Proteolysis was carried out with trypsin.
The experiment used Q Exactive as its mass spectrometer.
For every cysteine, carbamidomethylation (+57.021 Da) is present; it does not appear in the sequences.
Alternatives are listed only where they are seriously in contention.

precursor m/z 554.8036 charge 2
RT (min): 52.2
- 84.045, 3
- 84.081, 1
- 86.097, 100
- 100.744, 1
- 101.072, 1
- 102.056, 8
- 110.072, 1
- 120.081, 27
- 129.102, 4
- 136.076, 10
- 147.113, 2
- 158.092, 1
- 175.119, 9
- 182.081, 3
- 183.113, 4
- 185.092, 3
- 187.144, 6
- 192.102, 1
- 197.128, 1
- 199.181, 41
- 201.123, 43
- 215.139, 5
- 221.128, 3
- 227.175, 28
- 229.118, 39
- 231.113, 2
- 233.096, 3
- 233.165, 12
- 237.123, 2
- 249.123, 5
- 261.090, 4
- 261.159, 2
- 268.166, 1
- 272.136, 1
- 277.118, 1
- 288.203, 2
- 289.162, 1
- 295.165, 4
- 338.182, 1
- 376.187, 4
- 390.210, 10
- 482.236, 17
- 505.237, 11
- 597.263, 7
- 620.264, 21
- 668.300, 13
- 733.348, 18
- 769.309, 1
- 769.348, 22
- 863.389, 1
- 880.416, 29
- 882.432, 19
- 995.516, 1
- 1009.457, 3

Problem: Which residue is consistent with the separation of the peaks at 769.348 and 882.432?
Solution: The step is 113.084; leucine or isoleucine (L/I) has residue mass 113.084 and matches it.

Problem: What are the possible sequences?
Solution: ILITADGSYR
Reliability: very high

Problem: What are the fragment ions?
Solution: 86.10 is immonium L/I, 136.08 is immonium Y, 158.09 is y1-NH3, 175.12 is y1, 187.14 is internal-IT-CO, 197.13 is internal-IT-H2O, 199.18 is a2, 215.14 is internal-IT, 227.18 is b2, 338.18 is y2, 482.24 is y4, 597.26 is y5, 668.30 is y6, 769.35 is y7, 882.43 is y8, 995.52 is y9
Further peaks fit a co-eluting peptide: VEFLDDTNR, charge 2, m/z 554.77; its peaks: 229.12 is b2, 289.16 is y2, 376.19 is b3, 390.21 is y3, 505.24 is y4, 620.26 is y5, 733.35 is y6, 880.42 is y7, 1009.46 is y8